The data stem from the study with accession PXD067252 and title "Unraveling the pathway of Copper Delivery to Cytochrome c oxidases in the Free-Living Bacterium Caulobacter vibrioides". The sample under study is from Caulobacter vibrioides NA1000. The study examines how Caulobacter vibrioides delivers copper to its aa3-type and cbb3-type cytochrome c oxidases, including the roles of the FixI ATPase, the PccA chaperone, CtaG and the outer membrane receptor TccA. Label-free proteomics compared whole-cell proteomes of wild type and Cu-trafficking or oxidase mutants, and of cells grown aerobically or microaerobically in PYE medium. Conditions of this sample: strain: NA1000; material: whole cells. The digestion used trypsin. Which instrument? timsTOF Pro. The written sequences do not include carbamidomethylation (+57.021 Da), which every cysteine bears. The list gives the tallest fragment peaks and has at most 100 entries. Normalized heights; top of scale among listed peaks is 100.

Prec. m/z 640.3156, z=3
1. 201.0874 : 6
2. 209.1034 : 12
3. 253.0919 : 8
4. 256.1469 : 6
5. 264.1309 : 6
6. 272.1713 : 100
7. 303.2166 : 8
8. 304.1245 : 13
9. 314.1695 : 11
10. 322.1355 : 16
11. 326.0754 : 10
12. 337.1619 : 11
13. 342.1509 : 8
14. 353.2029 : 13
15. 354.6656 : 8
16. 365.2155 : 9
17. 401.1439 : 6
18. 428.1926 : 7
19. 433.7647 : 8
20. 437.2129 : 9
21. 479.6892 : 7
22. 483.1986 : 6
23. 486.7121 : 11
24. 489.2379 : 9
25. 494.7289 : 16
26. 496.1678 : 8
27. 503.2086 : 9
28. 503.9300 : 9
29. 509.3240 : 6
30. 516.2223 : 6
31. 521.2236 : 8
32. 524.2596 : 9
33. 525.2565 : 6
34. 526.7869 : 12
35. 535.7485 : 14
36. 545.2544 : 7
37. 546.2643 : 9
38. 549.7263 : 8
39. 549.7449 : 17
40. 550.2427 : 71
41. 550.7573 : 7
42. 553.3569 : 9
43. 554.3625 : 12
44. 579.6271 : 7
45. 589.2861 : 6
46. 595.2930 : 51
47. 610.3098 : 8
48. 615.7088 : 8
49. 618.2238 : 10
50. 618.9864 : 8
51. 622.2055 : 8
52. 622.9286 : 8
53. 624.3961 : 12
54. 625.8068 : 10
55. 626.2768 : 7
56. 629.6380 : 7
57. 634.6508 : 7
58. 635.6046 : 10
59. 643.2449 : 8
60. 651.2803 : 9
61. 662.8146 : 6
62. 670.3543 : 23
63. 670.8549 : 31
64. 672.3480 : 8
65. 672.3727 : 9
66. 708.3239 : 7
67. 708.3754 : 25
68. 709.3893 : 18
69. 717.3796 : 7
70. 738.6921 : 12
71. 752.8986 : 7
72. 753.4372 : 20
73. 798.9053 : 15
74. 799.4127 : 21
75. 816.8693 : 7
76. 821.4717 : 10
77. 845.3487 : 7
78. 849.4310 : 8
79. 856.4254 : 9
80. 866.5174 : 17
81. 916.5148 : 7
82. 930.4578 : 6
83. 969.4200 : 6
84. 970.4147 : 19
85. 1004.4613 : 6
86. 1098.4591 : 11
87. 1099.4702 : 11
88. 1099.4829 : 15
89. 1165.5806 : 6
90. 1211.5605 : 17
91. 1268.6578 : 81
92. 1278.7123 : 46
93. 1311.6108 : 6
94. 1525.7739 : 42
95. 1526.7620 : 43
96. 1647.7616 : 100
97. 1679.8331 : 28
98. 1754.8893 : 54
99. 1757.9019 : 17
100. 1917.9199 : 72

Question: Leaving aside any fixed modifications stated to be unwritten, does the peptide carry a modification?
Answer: None to report.

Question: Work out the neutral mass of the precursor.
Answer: The calculation (m/z − 1.00728) × 3 returns 1917.925 Da.

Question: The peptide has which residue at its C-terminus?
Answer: That is arginine (R).

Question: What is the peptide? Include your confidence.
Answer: {"AHQAHYFDQLLAHDPR": 0.99}

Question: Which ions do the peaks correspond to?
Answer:
209.1034  b2
264.1309  b5-18(2+)
272.1713  y2
337.1619  b3
354.6656  b6(2+)
428.1926  b7(2+)
437.2129  int(LAHD)
524.2596  y4
545.2544  b5
549.7449  b9(2+)
595.2930  y5
634.6508  prec-17(3+)
662.8146  b11(2+)
708.3239  b6
708.3754  y6
821.4717  y7
970.4147  b8
1098.4591  b9
1099.4702  b9+i
1211.5605  b10
1647.7616  b14

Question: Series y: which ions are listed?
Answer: y2, y4, y5, y6 and y7.

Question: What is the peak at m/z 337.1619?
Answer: At m/z 337.1619: b3, corresponding to the first 3 residues (AHQ), charge 1+.

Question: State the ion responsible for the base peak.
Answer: m/z: 272.1713 | Ion: y2 | Description: the last 2 residues (PR), charge 1+